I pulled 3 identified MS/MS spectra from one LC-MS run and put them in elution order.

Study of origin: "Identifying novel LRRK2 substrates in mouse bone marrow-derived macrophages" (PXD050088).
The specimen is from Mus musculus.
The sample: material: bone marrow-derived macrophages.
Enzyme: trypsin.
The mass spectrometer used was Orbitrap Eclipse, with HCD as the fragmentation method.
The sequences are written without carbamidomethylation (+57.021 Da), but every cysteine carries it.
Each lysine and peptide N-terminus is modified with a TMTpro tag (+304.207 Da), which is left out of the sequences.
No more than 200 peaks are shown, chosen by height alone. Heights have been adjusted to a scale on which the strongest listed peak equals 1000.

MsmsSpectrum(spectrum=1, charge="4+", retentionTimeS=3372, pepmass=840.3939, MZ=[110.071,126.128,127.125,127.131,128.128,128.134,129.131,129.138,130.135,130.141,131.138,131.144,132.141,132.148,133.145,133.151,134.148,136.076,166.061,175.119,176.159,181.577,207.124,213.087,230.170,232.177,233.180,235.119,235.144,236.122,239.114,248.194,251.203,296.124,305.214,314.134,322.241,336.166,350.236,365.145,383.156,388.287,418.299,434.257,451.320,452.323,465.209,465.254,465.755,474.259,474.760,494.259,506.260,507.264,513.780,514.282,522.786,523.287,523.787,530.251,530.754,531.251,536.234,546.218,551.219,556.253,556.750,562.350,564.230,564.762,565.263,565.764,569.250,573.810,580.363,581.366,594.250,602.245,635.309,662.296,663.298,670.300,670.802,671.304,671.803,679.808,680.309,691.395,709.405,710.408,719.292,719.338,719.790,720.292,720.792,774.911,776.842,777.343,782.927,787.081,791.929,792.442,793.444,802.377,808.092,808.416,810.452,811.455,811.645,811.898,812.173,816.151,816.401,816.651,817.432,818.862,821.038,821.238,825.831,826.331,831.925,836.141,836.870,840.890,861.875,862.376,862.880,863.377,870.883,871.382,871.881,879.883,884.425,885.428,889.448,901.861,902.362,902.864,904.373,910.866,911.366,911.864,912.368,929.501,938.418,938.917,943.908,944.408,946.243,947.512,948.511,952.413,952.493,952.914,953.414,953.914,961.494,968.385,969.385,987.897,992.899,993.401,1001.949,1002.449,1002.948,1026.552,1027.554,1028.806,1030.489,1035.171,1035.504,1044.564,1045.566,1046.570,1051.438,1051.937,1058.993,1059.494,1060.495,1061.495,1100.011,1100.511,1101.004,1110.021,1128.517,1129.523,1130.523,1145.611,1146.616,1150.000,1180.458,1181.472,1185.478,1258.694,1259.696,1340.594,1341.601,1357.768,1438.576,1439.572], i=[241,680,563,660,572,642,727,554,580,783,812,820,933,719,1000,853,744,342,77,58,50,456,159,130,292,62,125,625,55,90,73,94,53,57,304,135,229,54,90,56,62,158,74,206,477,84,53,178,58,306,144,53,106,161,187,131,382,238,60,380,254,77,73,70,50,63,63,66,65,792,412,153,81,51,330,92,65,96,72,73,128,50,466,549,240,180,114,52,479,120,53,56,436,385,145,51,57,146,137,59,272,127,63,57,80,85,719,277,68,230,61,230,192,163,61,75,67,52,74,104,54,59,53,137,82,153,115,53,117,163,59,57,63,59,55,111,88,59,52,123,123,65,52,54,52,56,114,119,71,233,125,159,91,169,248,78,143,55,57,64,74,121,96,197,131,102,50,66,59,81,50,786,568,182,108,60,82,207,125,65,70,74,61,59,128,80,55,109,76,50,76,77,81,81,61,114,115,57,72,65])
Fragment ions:
| m/z | ion |
|---|---|
| 451.320 | y(1)+ |
| 580.363 | y(2)+ |
| 709.405 | y(3)+ |
| 810.452 | y(4)+ |
| 947.512 | y(5)+ |
| 474.259 | y(5)++ |
| 1044.564 | y(6)+ |
| 522.786 | y(6)++ |
| 1145.611 | y(7)+ |
| 1258.694 | y(8)+ |
| 1357.768 | y(9)+ |
| 434.257 | b(1)+ |
| 1059.494 | b(6)+ |
| 530.251 | b(6)++ |
| 1438.576 | b(9)+ |
| 719.790 | b(9)++ |
| 825.831 | b(11)++ |
| 562.350 | y(2)-H2O+ |
| 691.395 | y(3)-H2O+ |
| 792.442 | y(4)-H2O+ |
| 929.501 | y(5)-H2O+ |
| 465.254 | y(5)-H2O++ |
| 1026.552 | y(6)-H2O+ |
| 513.780 | y(6)-H2O++ |
| 1128.517 | b(7)-H3PO4+ |
| 564.762 | b(7)-H3PO4++ |
| 1340.594 | b(9)-H3PO4+ |
| 670.802 | b(9)-H3PO4++ |
| 776.842 | b(11)-H3PO4++ |
| 870.883 | b(13)-H3PO4++ |
| 910.866 | b(13)-H2O++ |
| 952.413 | b(14)-H3PO4++ |
| 1001.949 | b(15)-H3PO4++ |
| 836.141 | precursor-NH3++++ |
| 207.124 | int(PH-CO) |
| 213.087 | int(PD) |
| 235.119 | int(PH) |
| 239.114 | int(HT) |
| 296.124 | int(PDT-H2O) |
| 314.134 | int(PDT) |
| 336.166 | int(TPH) |
| 465.209 | int(PHTE) |
| 564.230 | int(PDTSY) |
| 594.250 | int(PHTEE) |
| 663.298 | int(PDTSYV) |
| 110.071 | H immonium |
| 136.076 | Y immonium |
| 305.214 | whole tag |
| 126.128 | tag reporter |
| 127.125 | tag reporter |
| 127.131 | tag reporter |
| 128.128 | tag reporter |
| 128.134 | tag reporter |
| 129.131 | tag reporter |
| 129.138 | tag reporter |
| 130.135 | tag reporter |
| 130.141 | tag reporter |
| 131.138 | tag reporter |
| 131.144 | tag reporter |
| 132.141 | tag reporter |
| 132.148 | tag reporter |
| 133.145 | tag reporter |
| 133.151 | tag reporter |
| 134.148 | tag reporter |
| 236.122 | int(PH) M+1 |
| 452.323 | y(1)+ M+1 |
| 465.755 | y(5)-H2O++ M+1 |
| 474.760 | y(5)++ M+1 |
| 514.282 | y(6)-H2O++ M+1 |
| 523.287 | y(6)++ M+1 |
| 523.787 | y(6)++ M+2 |
| 530.754 | b(6)++ M+1 |
| 531.251 | b(6)++ M+2 |
| 565.263 | b(7)-H3PO4++ M+1 |
| 565.764 | b(7)-H3PO4++ M+2 |
| 581.366 | y(2)+ M+1 |
| 671.304 | b(9)-H3PO4++ M+1 |
| 671.803 | b(9)-H3PO4++ M+2 |
| 710.408 | y(3)+ M+1 |
| 720.292 | b(9)++ M+1 |
| 720.792 | b(9)++ M+2 |
| 793.444 | y(4)-H2O+ M+1 |
| 811.455 | y(4)+ M+1 |
| 826.331 | b(11)++ M+1 |
| 871.382 | b(13)-H3PO4++ M+1 |
| 871.881 | b(13)-H3PO4++ M+2 |
| 911.366 | b(13)-H2O++ M+1 |
| 911.864 | b(13)-H2O++ M+2 |
| 912.368 | b(13)-H2O++ M+3 |
| 948.511 | y(5)+ M+1 |
| 952.914 | b(14)-H3PO4++ M+1 |
| 953.414 | b(14)-H3PO4++ M+2 |
| 953.914 | b(14)-H3PO4++ M+3 |
| 1002.449 | b(15)-H3PO4++ M+1 |
| 1002.948 | b(15)-H3PO4++ M+2 |
| 1027.554 | y(6)-H2O+ M+1 |
| 1045.566 | y(6)+ M+1 |
| 1046.570 | y(6)+ M+2 |
| 1060.495 | b(6)+ M+1 |
| 1061.495 | b(6)+ M+2 |
| 1129.523 | b(7)-H3PO4+ M+1 |
| 1130.523 | b(7)-H3PO4+ M+2 |
| 1146.616 | y(7)+ M+1 |
| 1259.696 | y(8)+ M+1 |
| 1341.601 | b(9)-H3PO4+ M+1 |
| 1439.572 | b(9)+ M+1 |
Sequence: EHRGCDS(ph)PDPDTSYVLTPHTEEK (99%)
PTMs: phosphorylation on S7
Mass error: -0.1 ppm
From protein: Isoform 3 of Myocyte-specific enhancer factor 2A (Mef2a, Q60929-3)
Location: 92-114
Residues whose order the peaks leave open: H2-D6, S7-D9, P10-D11, T12-Y14

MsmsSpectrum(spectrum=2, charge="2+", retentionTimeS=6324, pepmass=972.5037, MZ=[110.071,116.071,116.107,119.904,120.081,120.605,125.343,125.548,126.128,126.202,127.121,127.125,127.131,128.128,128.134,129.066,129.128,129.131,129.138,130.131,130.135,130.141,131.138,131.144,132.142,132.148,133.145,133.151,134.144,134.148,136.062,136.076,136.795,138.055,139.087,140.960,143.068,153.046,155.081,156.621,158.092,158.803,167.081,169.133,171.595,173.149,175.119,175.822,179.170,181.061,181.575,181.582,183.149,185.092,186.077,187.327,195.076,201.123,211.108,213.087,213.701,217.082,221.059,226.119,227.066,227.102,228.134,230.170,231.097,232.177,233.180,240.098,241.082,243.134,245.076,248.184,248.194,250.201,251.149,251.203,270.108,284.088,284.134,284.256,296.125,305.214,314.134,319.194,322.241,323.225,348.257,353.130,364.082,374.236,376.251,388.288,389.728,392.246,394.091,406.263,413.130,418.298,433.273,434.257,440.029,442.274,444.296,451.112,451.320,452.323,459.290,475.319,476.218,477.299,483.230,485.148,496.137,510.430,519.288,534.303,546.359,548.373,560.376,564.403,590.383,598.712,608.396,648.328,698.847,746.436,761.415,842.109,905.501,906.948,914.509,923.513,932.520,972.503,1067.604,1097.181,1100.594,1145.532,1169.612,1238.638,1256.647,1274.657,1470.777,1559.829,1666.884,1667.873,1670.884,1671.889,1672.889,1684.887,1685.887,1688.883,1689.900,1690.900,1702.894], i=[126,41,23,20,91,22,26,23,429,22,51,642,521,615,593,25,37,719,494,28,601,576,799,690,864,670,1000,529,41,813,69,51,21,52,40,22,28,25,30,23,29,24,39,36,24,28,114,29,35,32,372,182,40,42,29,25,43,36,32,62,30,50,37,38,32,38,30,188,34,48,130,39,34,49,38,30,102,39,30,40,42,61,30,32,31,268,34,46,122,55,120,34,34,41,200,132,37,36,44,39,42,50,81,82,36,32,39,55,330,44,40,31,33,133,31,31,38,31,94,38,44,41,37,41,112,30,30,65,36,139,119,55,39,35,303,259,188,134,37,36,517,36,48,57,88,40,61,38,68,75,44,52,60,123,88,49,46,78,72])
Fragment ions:
| m/z | ion |
|---|---|
| 175.119 | y(1)+ |
| 519.288 | y(5)+ |
| 648.328 | y(6)+ |
| 761.415 | y(7)+ |
| 1100.594 | y(10)+ |
| 376.251 | b(1)+ |
| 477.299 | b(2)+ |
| 590.383 | b(3)+ |
| 158.092 | y(1)-NH3+ |
| 1169.612 | y(11)-H3PO4+ |
| 1256.647 | y(12)-H3PO4+ |
| 1470.777 | y(14)-H3PO4+ |
| 459.290 | b(2)-H2O+ |
| 746.436 | b(5)-H3PO4+ |
| 348.257 | a(1)+ |
| 923.513 | precursor-H3PO4++ |
| 972.503 | precursor++ |
| 305.214 | whole tag |
| 126.128 | tag reporter |
| 127.121 | tag reporter |
| 127.125 | tag reporter |
| 127.131 | tag reporter |
| 128.128 | tag reporter |
| 128.134 | tag reporter |
| 129.128 | tag reporter |
| 129.131 | tag reporter |
| 129.138 | tag reporter |
| 130.131 | tag reporter |
| 130.135 | tag reporter |
| 130.141 | tag reporter |
| 131.138 | tag reporter |
| 131.144 | tag reporter |
| 132.142 | tag reporter |
| 132.148 | tag reporter |
| 133.145 | tag reporter |
| 133.151 | tag reporter |
| 134.144 | tag reporter |
| 134.148 | tag reporter |
Sequence: ATISS(ph)PLELEGTVSR (85%) or ATIS(ph)SPLELEGTVSR (10%)
Localization is not certain.
PTMs: phosphorylation on S5
Mass error: -0.5 ppm
From protein: BLOC-1-related complex subunit 6 (Borcs6, Q9D6W8)
Location: 200-214
Residues whose order the peaks leave open: S4-S5, P6-E8, G11-S14

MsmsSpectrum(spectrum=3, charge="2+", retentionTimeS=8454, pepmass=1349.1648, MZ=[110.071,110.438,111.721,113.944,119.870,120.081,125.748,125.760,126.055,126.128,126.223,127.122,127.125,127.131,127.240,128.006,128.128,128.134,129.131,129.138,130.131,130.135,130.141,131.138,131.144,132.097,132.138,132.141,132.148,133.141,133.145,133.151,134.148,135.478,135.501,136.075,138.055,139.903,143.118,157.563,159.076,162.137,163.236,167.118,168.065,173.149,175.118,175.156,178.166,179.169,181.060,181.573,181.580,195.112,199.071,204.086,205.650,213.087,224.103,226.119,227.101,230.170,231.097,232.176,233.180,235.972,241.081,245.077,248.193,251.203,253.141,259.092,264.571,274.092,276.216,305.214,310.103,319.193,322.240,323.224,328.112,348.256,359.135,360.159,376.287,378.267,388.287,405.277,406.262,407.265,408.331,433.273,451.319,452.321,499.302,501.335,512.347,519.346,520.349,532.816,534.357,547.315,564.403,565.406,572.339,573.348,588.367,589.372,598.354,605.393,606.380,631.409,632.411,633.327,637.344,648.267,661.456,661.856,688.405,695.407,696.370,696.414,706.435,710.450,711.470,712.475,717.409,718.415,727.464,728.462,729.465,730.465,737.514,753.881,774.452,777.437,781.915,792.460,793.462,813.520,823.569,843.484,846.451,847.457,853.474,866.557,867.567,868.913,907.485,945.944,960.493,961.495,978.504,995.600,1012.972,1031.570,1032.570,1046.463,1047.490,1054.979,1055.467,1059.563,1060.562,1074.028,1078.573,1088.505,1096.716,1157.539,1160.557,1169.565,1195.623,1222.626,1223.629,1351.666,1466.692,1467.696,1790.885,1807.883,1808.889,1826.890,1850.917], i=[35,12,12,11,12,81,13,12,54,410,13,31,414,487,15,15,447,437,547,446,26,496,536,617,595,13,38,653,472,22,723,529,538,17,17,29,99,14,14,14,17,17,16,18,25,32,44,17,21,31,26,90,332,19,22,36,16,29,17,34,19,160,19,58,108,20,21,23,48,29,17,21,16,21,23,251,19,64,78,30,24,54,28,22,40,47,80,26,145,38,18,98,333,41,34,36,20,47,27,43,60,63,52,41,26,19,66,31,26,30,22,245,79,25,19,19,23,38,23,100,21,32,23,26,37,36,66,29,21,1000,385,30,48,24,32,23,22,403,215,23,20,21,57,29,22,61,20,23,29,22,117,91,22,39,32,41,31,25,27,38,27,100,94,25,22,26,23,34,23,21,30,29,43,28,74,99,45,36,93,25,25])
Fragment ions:
| m/z | ion |
|---|---|
| 451.319 | y(1)+ |
| 598.354 | y(2)+ |
| 695.407 | y(3)+ |
| 792.460 | y(4)+ |
| 907.485 | y(5)+ |
| 406.262 | b(1)+ |
| 519.346 | b(2)+ |
| 1157.539 | b(7)+ |
| 534.357 | y(2)-CH4SO+ |
| 631.409 | y(3)-CH4SO+ |
| 728.462 | y(4)-CH4SO+ |
| 774.452 | y(4)-H2O+ |
| 843.484 | y(5)-CH4SO+ |
| 501.335 | b(2)-H2O+ |
| 588.367 | b(3)-H3PO4+ |
| 717.409 | b(4)-H3PO4+ |
| 846.451 | b(5)-H3PO4+ |
| 960.493 | b(6)-H3PO4+ |
| 1059.563 | b(7)-H3PO4+ |
| 1222.626 | b(8)-H3PO4+ |
| 1351.666 | b(9)-H3PO4+ |
| 1466.692 | b(10)-H3PO4+ |
| 1807.883 | b(13)-H3PO4+ |
| 378.267 | a(1)+ |
| 136.075 | Y immonium |
| 305.214 | whole tag |
| 126.128 | tag reporter |
| 127.122 | tag reporter |
| 127.125 | tag reporter |
| 127.131 | tag reporter |
| 128.128 | tag reporter |
| 128.134 | tag reporter |
| 129.131 | tag reporter |
| 129.138 | tag reporter |
| 130.131 | tag reporter |
| 130.135 | tag reporter |
| 130.141 | tag reporter |
| 131.138 | tag reporter |
| 131.144 | tag reporter |
| 132.138 | tag reporter |
| 132.141 | tag reporter |
| 132.148 | tag reporter |
| 133.141 | tag reporter |
| 133.145 | tag reporter |
| 133.151 | tag reporter |
| 134.148 | tag reporter |
| 407.265 | b(1)+ M+1 |
| 452.321 | y(1)+ M+1 |
| 520.349 | b(2)+ M+1 |
| 589.372 | b(3)-H3PO4+ M+1 |
| 632.411 | y(3)-CH4SO+ M+1 |
| 696.414 | y(3)+ M+1 |
| 718.415 | b(4)-H3PO4+ M+1 |
| 729.465 | y(4)-CH4SO+ M+1 |
| 730.465 | y(4)-CH4SO+ M+2 |
| 793.462 | y(4)+ M+1 |
| 847.457 | b(5)-H3PO4+ M+1 |
| 961.495 | b(6)-H3PO4+ M+1 |
| 1060.562 | b(7)-H3PO4+ M+1 |
| 1223.629 | b(8)-H3PO4+ M+1 |
| 1467.696 | b(10)-H3PO4+ M+1 |
Sequence: TLS(ph)EENVYEDILDPPM(ox)K (99%)
PTMs: phosphorylation on S3 and oxidation on M16
Mass error: -0.1 ppm
From protein: DENN domain-containing protein 2A (Dennd2a, Q8C4S8)
Location: 356-372
Residues whose order the peaks leave open: S3-V7, Y8-L12